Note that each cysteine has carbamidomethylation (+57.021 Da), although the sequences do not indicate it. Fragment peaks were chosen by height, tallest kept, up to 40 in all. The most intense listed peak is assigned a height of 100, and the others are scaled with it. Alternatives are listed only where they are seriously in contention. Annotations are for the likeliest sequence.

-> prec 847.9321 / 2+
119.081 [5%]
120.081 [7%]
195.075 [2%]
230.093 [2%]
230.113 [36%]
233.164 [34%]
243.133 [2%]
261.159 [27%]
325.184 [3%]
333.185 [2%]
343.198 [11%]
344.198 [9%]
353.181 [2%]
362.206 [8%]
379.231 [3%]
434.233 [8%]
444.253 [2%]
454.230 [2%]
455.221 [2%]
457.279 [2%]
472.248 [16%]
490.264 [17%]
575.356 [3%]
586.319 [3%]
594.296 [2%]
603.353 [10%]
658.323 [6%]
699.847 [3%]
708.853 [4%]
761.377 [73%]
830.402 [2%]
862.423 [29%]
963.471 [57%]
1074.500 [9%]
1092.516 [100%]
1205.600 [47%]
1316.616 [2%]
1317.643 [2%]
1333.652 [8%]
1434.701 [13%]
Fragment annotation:
ion	m/z
y10	1092.516
y7	761.377
y9	963.471
y11	1205.600
int. TQ	230.113
a2	233.164
y8	862.423
b2	261.159
b4	490.264
y13	1434.701
int. ITQ	343.198
b5	603.353
y10-H2O	1074.500
b3-H2O	344.198
b3	362.206
y12	1333.652
y4	434.233
imm. F	120.081
y12-H2O 2+	658.323
y13-H2O 2+	708.853
int. ITQ-H2O	325.184
b5-NH3	586.319
a5	575.356
y12-NH3	1316.616
y3	333.185
int. IE	243.133
y11-H2O 2+	594.296
Possible identities:
1. FITQIETTPTETASR | 99%
Mods: none | Precursor error: -1.6 ppm | Intensity explained: 92% | Backbone bonds with an ion: 9 of 14 | Protein match: Kinetochore-associated protein NSL1 homolog (NSL1, Q96IY1) | Taxon: Homo sapiens | Neutral mass: 1693.850 Da

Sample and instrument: The specimen is from Homo sapiens. The data were collected using HCD fragmentation.